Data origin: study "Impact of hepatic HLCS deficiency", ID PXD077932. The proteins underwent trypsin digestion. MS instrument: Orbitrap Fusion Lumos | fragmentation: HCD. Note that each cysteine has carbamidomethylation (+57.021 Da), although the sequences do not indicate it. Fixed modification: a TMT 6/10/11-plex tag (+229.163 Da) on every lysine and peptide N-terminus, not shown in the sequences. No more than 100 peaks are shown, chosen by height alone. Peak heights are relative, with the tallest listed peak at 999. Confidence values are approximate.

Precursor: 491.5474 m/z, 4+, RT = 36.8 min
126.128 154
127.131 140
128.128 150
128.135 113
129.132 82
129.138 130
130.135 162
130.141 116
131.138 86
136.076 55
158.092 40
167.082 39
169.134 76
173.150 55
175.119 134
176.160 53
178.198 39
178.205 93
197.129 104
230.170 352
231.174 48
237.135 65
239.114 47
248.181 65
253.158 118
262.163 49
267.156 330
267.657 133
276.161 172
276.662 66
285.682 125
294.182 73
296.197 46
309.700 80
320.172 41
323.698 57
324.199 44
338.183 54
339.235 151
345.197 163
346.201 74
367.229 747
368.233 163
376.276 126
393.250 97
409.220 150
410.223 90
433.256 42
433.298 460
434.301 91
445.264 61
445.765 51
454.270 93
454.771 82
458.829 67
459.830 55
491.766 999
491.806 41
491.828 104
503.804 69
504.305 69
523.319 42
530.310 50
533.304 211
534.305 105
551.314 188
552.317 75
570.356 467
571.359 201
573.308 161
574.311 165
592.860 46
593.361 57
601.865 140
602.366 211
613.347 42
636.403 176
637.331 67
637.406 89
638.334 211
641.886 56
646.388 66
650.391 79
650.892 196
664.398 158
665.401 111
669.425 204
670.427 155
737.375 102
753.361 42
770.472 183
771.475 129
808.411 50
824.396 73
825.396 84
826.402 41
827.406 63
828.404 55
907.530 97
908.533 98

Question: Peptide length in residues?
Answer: 14 residues.

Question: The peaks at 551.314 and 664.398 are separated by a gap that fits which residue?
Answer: A residue mass of 113.084, that of leucine or isoleucine (L/I), matches the observed gap of 113.084.

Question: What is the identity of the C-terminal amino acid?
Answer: Lysine, i.e. K.

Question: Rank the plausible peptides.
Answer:
  HPSLPPVVHTVHGK	99%

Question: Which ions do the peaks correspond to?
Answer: reporter ion (126.128) | reporter ion (127.131) | reporter ion (128.128) | reporter ion (128.135) | reporter ion (129.132) | reporter ion (129.138) | reporter ion (130.135) | reporter ion (130.141) | reporter ion (131.138) | int PV-CO (169.134) | int PV (197.129) | tag ion (230.170) | tag ion isotope (231.174) | int VH (237.135) | int HT (239.114) | b3-H2O++ (267.156) | b3-H2O++ isotope (267.657) | b3++ (276.161) | b3++ isotope (276.662) | y3++ (285.682) | int PPV (294.182) | int PVV (296.197) | int VHT-H2O (320.172) | b4-H2O++ (323.698) | b4-H2O++ isotope (324.199) | int VHT (338.183) | a1 (339.235) | b1 (367.229) | b1 isotope (368.233) | y1 (376.276) | int PPVV (393.250) | int PVVH (433.256) | y2 (433.298) | y2 isotope (434.301) | y6-H2O++ (445.264) | y6-H2O++ isotope (445.765) | y6++ (454.270) | y6++ isotope (454.771) | y7++ (503.804) | y7++ isotope (504.305) | a3 (523.319) | int PPVVH (530.310) | b3-H2O (533.304) | int PVVHT (534.305) | b3 (551.314) | b3 isotope (552.317) | y3 (570.356) | y3 isotope (571.359) | y9-H2O++ (592.860) | y9-H2O++ isotope (593.361) | y9++ (601.865) | a4 (636.403) | a4 isotope (637.406) | b4-H2O (646.388) | y10++ (650.391) | b4 (664.398) | b4 isotope (665.401) | y4 (669.425) | y4 isotope (670.427) | y5 (770.472) | y5 isotope (771.475) | y6 (907.530) | y6 isotope (908.533)

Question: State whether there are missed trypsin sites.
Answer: No.

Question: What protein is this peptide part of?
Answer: Liver carboxylesterase 1 (Ces1, Q8VCC2), residues 19 to 32.

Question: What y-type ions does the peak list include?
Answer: y1, y2, y3, y4, y5, y6, y7, y9 and y10.